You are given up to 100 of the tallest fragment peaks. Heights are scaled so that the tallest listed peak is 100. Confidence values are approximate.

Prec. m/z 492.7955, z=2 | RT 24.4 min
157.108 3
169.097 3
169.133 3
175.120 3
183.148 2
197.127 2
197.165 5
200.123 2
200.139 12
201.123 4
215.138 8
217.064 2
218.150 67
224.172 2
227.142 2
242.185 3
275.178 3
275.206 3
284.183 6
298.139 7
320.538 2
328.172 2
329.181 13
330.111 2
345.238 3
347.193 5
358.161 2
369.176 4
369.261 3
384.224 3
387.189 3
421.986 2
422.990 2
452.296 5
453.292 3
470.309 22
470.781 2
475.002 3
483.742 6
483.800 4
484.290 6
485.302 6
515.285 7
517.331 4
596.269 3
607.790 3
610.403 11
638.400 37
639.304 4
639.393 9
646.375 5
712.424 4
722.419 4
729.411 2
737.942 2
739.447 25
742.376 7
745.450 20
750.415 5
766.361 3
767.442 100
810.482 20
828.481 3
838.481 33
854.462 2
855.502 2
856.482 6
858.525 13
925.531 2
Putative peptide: RVLTPAEAK (almost certain, 99%)
PTMs: none
Precursor error: +0.1 ppm
Matched intensity: 71%
Bond coverage: 8 of 8
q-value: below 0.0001
Protein's organism: Aquifex aeolicus
Stretches of unproven order: none
Annotation: 218.150 (y2); 347.193 (y3); 515.285 (y5); 729.411 (y7); 828.481 (y8); 369.261 (b3); 470.309 (b4); 284.183 (b5++); 638.400 (b6); 767.442 (b7); 384.224 (b7++); 838.481 (b8); 200.139 (y2-H2O); 201.123 (y2-NH3); 329.181 (y3-H2O); 810.482 (y8-H2O); 452.296 (b4-H2O); 227.142 (b4-NH3++); 275.178 (b5-H2O++); 750.415 (b7-NH3); 610.403 (a6); 739.447 (a7); 169.097 (internal PA); 197.127 (internal LT-H2O); 215.138 (internal LT); 298.139 (internal PAE); 369.176 (internal PAEA)

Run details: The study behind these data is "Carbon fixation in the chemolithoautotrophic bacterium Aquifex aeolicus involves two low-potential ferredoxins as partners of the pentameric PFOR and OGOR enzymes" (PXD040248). The material is from Aquifex aeolicus. Sample details: strain: VF5; material: cells; medium: SME mineral medium with thiosulfate under H2/CO2; time: late exponential phase; extract: total protein extract (5% SDS), S-Trap digestion. Cleaved with trypsin. MS instrument: Q Exactive | fragmentation: HCD.